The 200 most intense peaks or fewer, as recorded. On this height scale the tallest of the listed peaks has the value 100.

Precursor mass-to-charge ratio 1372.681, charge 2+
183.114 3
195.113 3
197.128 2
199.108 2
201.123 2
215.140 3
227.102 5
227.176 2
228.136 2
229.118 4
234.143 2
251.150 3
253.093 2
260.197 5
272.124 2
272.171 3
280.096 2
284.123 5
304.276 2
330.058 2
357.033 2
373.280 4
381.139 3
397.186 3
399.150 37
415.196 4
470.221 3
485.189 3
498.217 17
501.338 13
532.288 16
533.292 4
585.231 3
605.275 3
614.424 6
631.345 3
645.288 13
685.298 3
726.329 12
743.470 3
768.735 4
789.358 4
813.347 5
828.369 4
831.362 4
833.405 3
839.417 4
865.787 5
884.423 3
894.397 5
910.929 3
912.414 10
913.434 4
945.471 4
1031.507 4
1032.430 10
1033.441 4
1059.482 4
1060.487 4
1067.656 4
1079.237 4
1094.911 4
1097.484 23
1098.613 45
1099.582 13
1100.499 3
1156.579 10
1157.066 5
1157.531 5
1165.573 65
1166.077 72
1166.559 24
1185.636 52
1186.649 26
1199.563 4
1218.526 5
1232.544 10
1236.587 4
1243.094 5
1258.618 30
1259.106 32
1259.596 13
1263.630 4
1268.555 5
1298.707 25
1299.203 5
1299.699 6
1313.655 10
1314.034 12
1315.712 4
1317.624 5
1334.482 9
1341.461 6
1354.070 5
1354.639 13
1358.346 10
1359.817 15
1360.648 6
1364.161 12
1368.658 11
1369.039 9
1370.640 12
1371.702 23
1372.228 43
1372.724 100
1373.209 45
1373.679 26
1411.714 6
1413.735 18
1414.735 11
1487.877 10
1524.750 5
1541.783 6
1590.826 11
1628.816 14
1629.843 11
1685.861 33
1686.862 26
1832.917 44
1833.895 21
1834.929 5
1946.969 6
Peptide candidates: {"EVWPEGDVFGSQDISPEEEIQLLK": "99%"}
Calculated mass: 2743.3229 Da
Share of listed intensity explained: 48%
Bonds covered: 16 of 23
Source protein: Protein timeless homolog (TIMELESS, Q9UNS1)
Neutral mass: 2743.347 Da
Stretches of unproven order: E1-V2, P4-D7, P16-E18, L23-K24
Labelled peaks: y2 260.20, y3 373.28, y4 501.34, y5 614.42, y6 743.47, y9 1098.61, y10 1185.64, y11 1298.71, y12 1413.74, y13 1541.78, y14 1628.82, y15 1685.86, y16 1832.92, y21^2 1165.57, y22^2 1258.62, b2 229.12, b3 415.20, b7 813.35, b8 912.41, b9 1059.48, y13-17 1524.75, y21-18^2 1156.58, y21-17^2 1157.07, b3-18 397.19, b8-18 894.40, a2 201.12, precursor-17^2 1364.16, internal-PE-28 199.11, internal-PE 227.10, internal-LL 227.18, internal-GDV 272.12, internal-PEG 284.12, internal-PEGD 399.15, internal-PEEE 485.19, internal-PEGDV 498.22, internal-PEGDVF 645.29, internal-PEEEIQ 726.33, b9+i 1060.49, y21^2+i 1166.08, y10+i 1186.65, y11+i 1299.70, y12+i 1414.74, y15+i 1686.86

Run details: organism=Homo sapiens. Sample details: material: cell lysate tryptic digest; method: 1D RP UHPLC-MS/MS, 240 min gradient. Proteolytic enzyme: trypsin. Ion dissociation was performed by HCD.